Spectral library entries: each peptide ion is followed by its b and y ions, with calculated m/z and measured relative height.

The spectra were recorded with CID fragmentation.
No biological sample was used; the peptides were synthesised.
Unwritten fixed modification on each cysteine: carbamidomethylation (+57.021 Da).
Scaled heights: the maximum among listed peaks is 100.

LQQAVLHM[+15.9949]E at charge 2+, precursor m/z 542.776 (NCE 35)
242.150	40	b2+
295.096	10	y2+
370.208	16	b3+
395.732	4	b7++
422.205	6	y7++
432.155	40	y3+
441.246	12	b4+
469.250	10	b8++
486.234	12	y8++
644.307	27	y5+
653.398	18	b6+
715.344	38	y6+
790.457	8	b7+
843.403	100	y7+
937.492	2	b8+

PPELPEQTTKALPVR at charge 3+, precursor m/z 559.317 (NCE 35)
175.119	9	y1+
195.113	2	b2+
324.155	5	b3+
342.232	5	y6++
371.240	20	y3+
392.756	5	y7++
437.239	20	b4+
443.279	5	y8++
484.324	21	y4+
507.309	14	y9++
534.292	12	b5+
555.361	4	y5+
571.830	5	y10++
596.814	5	b11++
620.356	80	y11++
653.356	5	b12++
663.335	20	b6+
676.898	30	y12++
683.456	20	y6+
741.420	32	y13++
751.417	7	b14++
784.504	9	y7+
789.946	100	y14++
791.393	25	b7+
885.552	5	y8+
892.441	5	b8+
993.489	7	b9+
1239.706	4	y11+

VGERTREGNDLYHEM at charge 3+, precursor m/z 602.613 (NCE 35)
279.101	2	y2+
414.720	5	b7++
416.160	7	y3+
489.703	4	y8++
557.765	62	b10++
579.223	4	y4+
614.307	15	b11++
682.799	11	y11++
692.307	9	y5+
695.839	100	b12++
699.390	2	b6+
764.369	84	b13++
807.334	2	y6+
828.432	5	b7+

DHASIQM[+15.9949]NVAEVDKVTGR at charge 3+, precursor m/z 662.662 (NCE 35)
253.093	28	b2+
280.679	5	y5++
324.130	14	b3+
333.188	5	y3+
387.727	2	y7++
411.162	5	b4+
432.257	12	y4+
452.248	2	y8++
457.195	5	b8++
487.767	9	y9++
506.729	19	b9++
524.246	5	b5+
537.301	2	y10++
542.248	5	b10++
560.352	12	y5+
594.323	5	y11++
606.769	19	b11++
652.305	7	b6+
675.378	12	y6+
731.870	21	y13++
774.447	9	y7+
788.412	16	y14++
799.340	12	b7+
831.928	77	y15++
867.446	100	y16++
903.489	12	y8+
974.527	23	y9+
1012.452	7	b9+
1212.531	2	b11+
1426.627	2	b13+

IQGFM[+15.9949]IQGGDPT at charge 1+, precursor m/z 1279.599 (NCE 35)
574.247	3	y6+
593.275	5	b5+
687.331	4	y7+
706.359	8	b6+
834.366	13	y8+
891.439	3	b8+
948.461	5	b9+
981.435	3	y9+
1038.456	6	y10+
1063.488	100	b10+
1160.541	8	b11+

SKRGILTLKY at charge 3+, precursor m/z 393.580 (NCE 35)
182.081	51	y1+
186.621	3	b3++
212.134	3	y3++
215.132	6	b4++
216.134	1	b2+
262.658	12	y4++
271.674	23	b5++
310.176	24	y2+
319.200	19	y5++
328.216	62	b6++
372.235	18	b3+
375.742	32	y6++
378.740	42	b7++
404.252	4	y7++
423.260	19	y3+
429.257	4	b4+
435.282	28	b8++
482.303	21	y8++
499.329	100	b9++
524.308	63	y4+
542.341	27	b5+
546.350	4	y9++
637.392	17	y5+
655.425	17	b6+
756.473	4	b7+
869.557	32	b8+

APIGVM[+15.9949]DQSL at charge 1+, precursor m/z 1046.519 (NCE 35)
339.203	6	b4+
347.193	3	y3+
438.271	23	b5+
462.219	8	y4+
585.307	30	b6+
609.255	42	y5+
700.333	93	b7+
708.323	11	y6+
765.345	52	y7+
828.392	100	b8+
878.429	43	y8+
915.424	97	b9+
975.482	34	y9+

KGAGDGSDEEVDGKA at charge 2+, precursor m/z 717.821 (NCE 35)
218.150	1	y2+
257.161	2	b3+
275.171	20	y3+
374.180	3	y7++
390.198	8	y4+
429.209	22	b5+
473.691	5	b10++
475.209	2	y9++
486.231	1	b6+
489.267	12	y5+
573.263	9	b7+
580.739	2	b12++
589.744	1	y12++
609.249	3	b13++
618.309	17	y6+
625.263	2	y13++
653.773	10	y14++
673.297	15	b14++
688.290	38	b8+
747.352	18	y7+
817.332	17	b9+
862.379	5	y8+
946.375	36	b10+
949.411	4	y9+
1006.432	30	y10+
1045.443	71	b11+
1121.459	3	y11+
1160.470	100	b12+
1178.481	5	y12+
1217.492	44	b13+
1249.518	4	y13+
1306.539	26	y14+
1345.587	2	b14+

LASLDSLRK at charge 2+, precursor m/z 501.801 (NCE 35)
147.113	2	y1+
185.128	10	b2+
272.160	10	b3+
303.214	3	y2+
309.682	3	y5++
366.224	5	y6++
385.245	2	b4+
409.740	100	y7++
416.298	4	y3+
428.748	4	b8++
445.259	32	y8++
618.357	42	y5+
731.441	14	y6+
818.473	37	y7+
856.489	11	b8+
889.510	5	y8+

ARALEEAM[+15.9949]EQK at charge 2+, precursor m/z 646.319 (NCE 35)
275.171	27	y2+
412.267	18	b4+
541.309	91	b5+
551.249	9	y4+
622.286	36	y5+
670.352	82	b6+
741.389	64	b7+
751.329	27	y6+
880.372	9	y7+
888.424	45	b8+
1017.467	100	b9+
1064.493	18	y9+
1145.526	45	b10+

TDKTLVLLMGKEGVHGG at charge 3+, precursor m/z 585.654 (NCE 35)
173.092	6	b3++
185.098	4	y4++
213.608	6	y5++
217.082	7	b2+
223.616	6	b4++
270.120	21	y3+
280.158	4	b5++
329.692	4	b6++
342.177	7	y7++
345.177	6	b3+
369.188	6	y4+
370.688	22	y8++
386.234	10	b7++
426.210	22	y5+
436.208	40	y9++
442.776	20	b8++
446.225	19	b4+
492.750	40	y10++
508.296	70	b9++
536.807	20	b10++
549.292	58	y11++
555.252	57	y6+
559.309	35	b5+
598.826	19	y12++
600.855	6	b11++
655.368	46	y13++
658.377	28	b6+
665.376	23	b12++
683.347	17	y7+
693.887	12	b13++
705.892	100	y14++
740.369	88	y8+
743.421	70	b14++
769.940	91	y15++
771.461	75	b7+
811.950	14	b15++
827.453	9	y16++
840.461	10	b16++
871.409	56	y9+
884.545	38	b8+
984.493	23	y10+
1015.586	11	b9+
1072.607	5	b10+
1097.577	4	y11+